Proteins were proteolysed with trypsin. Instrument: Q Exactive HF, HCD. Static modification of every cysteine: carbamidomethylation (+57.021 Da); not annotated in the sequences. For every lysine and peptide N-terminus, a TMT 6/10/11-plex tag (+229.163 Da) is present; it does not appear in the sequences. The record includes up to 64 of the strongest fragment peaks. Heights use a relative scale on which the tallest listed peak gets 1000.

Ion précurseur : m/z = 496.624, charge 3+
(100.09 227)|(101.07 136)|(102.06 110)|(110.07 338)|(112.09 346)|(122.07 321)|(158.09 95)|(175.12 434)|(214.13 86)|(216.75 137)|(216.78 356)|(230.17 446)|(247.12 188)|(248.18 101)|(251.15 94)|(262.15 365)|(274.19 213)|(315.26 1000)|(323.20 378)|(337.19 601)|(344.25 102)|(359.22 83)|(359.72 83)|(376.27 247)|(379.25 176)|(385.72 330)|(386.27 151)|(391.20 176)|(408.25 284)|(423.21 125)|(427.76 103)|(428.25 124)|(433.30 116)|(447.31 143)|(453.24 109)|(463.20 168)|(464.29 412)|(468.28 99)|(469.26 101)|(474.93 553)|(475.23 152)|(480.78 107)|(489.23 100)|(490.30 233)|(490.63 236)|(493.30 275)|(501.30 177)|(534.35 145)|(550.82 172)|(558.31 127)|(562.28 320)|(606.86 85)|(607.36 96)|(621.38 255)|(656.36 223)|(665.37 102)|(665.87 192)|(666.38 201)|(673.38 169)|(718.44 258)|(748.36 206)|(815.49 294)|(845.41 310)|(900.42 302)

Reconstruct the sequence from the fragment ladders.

In neutral form, the 3+ precursor at m/z 496.624 has a mass of 1486.850 Da.

Start at 19.018 (water plus a proton) and follow the y series from the C-terminus:
y1 376.27: +357.25 = K(+229.16)
y2 447.31: +71.04 = A
y3 534.35: +87.04 = S
y4 621.38: +87.03 = S
y5 718.44: +97.06 = P
y6 815.49: +97.05 = P
Delta mass, final y ion to intact peptide (MH+): 672.37 = a stretch of undetermined residues

From the N-terminus, the b series, with one proton (1.007) as its origin:
b1 386.27: +385.26 = R with the terminal +229.16
b(n) 673.38: +287.11 = a gap that may be T + W (this step gives no order)

So far the sequence reads R[287.11]PPSSAK, with masses in place of the unread parts.

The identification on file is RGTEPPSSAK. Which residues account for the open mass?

GTE accounts for the 287.11 gap (calc. 287.112).
Whole peptide: calculated 1486.851 Da, measured 1486.850.

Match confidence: confident
Marked peaks: 376.27 [y1 +K], 447.31 [y2 +A], 534.35 [y3 +S], 621.38 [y4 +S], 718.44 [y5 +P], 359.72 [y5++], 815.49 [y6 +P], 408.25 [y6++], 386.27 [b1 +R], 673.38 [b4 +GTE], 337.19 [b4++], 385.72 [b5++ +P], 656.36 [b4-NH3], 490.63 [prec-H2O+++], 102.06 [immonium E], 112.09 [immonium R-NH3], 230.17 [cleaved tag]